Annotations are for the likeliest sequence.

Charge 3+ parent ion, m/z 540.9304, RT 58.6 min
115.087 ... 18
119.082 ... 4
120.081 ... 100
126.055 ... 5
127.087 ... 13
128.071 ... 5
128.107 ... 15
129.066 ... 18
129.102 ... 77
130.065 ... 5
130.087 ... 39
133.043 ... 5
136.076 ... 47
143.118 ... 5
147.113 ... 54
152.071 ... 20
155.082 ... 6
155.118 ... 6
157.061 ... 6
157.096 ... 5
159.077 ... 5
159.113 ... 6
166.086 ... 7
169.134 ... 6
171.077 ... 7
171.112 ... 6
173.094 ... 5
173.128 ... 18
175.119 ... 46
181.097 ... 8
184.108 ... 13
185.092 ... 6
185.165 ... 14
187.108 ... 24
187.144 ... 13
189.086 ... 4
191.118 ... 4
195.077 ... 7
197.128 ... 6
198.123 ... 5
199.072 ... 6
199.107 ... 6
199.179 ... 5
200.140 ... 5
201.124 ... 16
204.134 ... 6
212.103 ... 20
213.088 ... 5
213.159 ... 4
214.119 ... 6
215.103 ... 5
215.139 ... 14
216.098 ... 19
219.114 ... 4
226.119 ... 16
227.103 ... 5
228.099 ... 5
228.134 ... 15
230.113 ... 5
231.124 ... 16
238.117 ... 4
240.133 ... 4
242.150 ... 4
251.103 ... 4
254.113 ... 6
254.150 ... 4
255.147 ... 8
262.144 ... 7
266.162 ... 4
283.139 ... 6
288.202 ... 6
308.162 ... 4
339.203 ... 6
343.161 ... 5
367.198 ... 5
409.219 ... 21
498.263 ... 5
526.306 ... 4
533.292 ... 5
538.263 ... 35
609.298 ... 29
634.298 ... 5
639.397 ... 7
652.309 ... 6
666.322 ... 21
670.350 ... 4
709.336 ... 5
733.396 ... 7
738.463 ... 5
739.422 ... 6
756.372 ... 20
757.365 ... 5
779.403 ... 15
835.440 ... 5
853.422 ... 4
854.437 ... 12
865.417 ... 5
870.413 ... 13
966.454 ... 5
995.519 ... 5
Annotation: 175.119 (y1); 409.219 (y3); 538.263 (y4); 609.298 (y5); 756.372 (y6); 870.413 (y7); 266.162 (b2); 283.139 (b5 2+); 652.309 (b6); 865.417 (b8); 634.298 (b6-H2O); 120.081 (imm. F)
Leading candidate: KHPDSSVNFAEFSR
Confidence: very high
Lower-ranked matches: n/a
Chemical formula: C71H105N21O23
Calculated mass: 1619.7692 Da
Backbone bonds with an ion: 9 of 13
Organism: Taeniopygia guttata
Measured neutral mass: 1619.769 Da

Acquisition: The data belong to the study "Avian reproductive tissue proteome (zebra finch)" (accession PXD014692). The sample comes from Taeniopygia guttata. The sample: run type: fraction series; extract: RIPA buffer protein extract, SDS-PAGE in-gel tryptic digest. Proteolysis was carried out with trypsin. How were the spectra acquired? On Q Exactive, using HCD.